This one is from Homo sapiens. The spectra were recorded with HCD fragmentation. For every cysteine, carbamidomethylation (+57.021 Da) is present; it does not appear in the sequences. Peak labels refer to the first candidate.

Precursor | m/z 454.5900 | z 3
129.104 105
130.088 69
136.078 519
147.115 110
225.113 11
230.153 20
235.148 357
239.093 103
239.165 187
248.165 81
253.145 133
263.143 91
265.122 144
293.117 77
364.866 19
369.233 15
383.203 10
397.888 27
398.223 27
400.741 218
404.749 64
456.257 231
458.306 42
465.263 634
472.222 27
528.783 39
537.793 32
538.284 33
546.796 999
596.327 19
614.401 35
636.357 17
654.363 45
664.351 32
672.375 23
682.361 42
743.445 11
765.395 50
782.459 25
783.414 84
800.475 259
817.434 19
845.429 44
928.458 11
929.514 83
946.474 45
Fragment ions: {"y(1) +K": 147.12, "y(2) +T": 248.17, "y(4) +PL": 458.31, "y(5) +R": 614.40, "y(6) +E": 743.45, "y(7) +G": 800.48, "y(7)++": 400.74, "y(8) +E": 929.51, "y(8)++": 465.26, "y(9)++ +Y": 546.80, "y(9)+++": 364.87, "y(10)++ +V": 596.33, "y(10)+++": 397.89, "y(1)-H2O": 129.10, "y(1)-NH3": 130.09, "y(2)-H2O": 230.15, "y(7)-H2O": 782.46, "y(8)-H2O++": 456.26, "y(9)-H2O++": 537.79, "y(9)-NH3++": 538.28, "VY-CO internal": 235.15, "VY internal": 263.14, "YE-CO internal": 265.12, "YE internal": 293.12, "EGER internal": 472.22, "Imm-Y": 136.08, "y(10)+++ iso1": 398.22}
Proposed peptides:
  [Acetyl]-KVYEGERPLTK | 0.98
Formula: C61H100N16O19
Calculated mass: 1360.7351 Da
Precursor mass error: +9.6 ppm
Intensity explained: 82%
Order not fixed by the main ion series: P8-L9